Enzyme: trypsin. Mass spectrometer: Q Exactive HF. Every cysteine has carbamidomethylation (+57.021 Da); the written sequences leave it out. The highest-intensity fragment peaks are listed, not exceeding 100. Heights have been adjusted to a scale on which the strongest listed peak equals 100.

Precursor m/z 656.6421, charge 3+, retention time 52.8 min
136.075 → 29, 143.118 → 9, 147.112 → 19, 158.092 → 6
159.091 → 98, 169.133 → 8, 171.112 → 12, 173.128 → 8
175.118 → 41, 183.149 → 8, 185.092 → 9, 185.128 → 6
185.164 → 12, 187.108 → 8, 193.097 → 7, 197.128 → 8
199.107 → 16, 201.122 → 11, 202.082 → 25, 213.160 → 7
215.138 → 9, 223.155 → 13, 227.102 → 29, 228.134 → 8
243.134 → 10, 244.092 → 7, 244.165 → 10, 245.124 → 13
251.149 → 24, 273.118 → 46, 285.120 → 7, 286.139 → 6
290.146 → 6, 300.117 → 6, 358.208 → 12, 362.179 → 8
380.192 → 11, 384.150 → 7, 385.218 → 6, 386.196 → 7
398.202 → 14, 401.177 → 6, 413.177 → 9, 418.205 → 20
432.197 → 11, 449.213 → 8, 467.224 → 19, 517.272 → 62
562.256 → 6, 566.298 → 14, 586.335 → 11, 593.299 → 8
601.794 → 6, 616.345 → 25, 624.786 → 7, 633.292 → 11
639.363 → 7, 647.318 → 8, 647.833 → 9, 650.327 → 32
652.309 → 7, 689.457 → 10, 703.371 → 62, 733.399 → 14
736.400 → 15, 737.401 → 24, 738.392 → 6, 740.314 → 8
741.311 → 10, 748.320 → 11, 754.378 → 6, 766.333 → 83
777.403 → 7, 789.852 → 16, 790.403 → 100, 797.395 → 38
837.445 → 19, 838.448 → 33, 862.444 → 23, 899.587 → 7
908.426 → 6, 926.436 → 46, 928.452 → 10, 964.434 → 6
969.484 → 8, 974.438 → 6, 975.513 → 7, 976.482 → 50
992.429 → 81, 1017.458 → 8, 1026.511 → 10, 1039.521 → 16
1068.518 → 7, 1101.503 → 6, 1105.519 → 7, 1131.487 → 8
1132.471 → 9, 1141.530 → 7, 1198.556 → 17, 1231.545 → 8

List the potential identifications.
HLESPSDPEWSSVVQDR
Est. probability: 99%
Close rivals: nothing close

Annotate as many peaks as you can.
790.40 = y7 | 159.09 = immonium W | 766.33 = b7 | 992.43 = b9 | 517.27 = y4 | 703.37 = y6 | 976.48 = y8 | 273.12 = y2-NH3 | 175.12 = y1 | 227.10 = internal-PE | 616.35 = y5 | 251.15 = b2 | 418.21 = y3 | 467.22 = b4 | 199.11 = internal-PE-CO | 223.16 = a2 | 748.32 = b7-H2O | 633.29 = b6-H2O | 380.19 = b3 | 432.20 = b8(2+) | 243.13 = internal-LE | 185.09 = internal-SP | 215.14 = internal-LE-CO | 362.18 = b3-H2O | 228.13 = internal-VQ | 187.11 = internal-SV | 449.21 = b4-H2O | 244.09 = internal-QD | 1105.52 = y9 | 300.12 = internal-PSD | 290.15 = y2 | 401.18 = y3-NH3 | 158.09 = y1-NH3 | 601.79 = y10(2+) | 964.43 = a9

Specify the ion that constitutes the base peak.
The ion at m/z 790.403 is y7, corresponding to the last 7 residues (SSVVQDR), charge 1+.

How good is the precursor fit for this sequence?
Computed m/z 656.6413, giving +1.2 ppm error.